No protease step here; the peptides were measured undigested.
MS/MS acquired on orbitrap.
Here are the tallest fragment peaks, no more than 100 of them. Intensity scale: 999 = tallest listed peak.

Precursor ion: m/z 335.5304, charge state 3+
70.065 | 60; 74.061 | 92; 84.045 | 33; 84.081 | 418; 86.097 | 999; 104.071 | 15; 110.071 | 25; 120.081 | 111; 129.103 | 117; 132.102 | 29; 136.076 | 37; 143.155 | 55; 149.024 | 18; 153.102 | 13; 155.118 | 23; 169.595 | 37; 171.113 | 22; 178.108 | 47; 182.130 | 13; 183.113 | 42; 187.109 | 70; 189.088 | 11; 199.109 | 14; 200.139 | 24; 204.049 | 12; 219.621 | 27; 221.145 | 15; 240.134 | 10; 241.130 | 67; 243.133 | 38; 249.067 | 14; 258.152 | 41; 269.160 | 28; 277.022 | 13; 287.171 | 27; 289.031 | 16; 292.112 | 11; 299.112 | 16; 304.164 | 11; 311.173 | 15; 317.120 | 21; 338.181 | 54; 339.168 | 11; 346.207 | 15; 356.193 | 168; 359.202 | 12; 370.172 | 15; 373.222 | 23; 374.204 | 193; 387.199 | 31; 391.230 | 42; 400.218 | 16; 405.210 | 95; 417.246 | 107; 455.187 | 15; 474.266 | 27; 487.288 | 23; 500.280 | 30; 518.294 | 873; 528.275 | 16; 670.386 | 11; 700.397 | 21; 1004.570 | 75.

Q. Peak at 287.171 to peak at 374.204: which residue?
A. The spacing of 87.033 matches serine (S), whose residue mass is 87.032.

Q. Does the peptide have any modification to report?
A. No, there is none to report.

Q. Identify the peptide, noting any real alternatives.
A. KASSITREL - high, 99%

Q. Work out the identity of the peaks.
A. 132.102 y1 | 417.246 y3 | 518.294 y4 | 200.139 b2 | 287.171 b3 | 374.204 b4 | 487.288 b5 | 243.133 y2-H2O | 400.218 y3-NH3 | 500.280 y4-H2O | 700.397 y6-H2O | 182.130 b2-H2O | 183.113 b2-NH3 | 269.160 b3-H2O | 356.193 b4-H2O | 346.207 a4 | 1004.570 parent | 387.199 TRE internal | 74.061 imm T | 84.045 imm E-H2O | 84.081 imm K-NH3 | 86.097 imm L/I

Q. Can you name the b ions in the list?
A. b2, b3, b4 and b5.

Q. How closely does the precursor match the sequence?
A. A theoretical m/z of 335.5293 puts the error at +3.1 ppm.

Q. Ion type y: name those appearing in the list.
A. y1, y3 and y4.

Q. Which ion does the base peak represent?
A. Assignment for m/z 86.097: imm L/I, i.e. the immonium ion of leucine or isoleucine.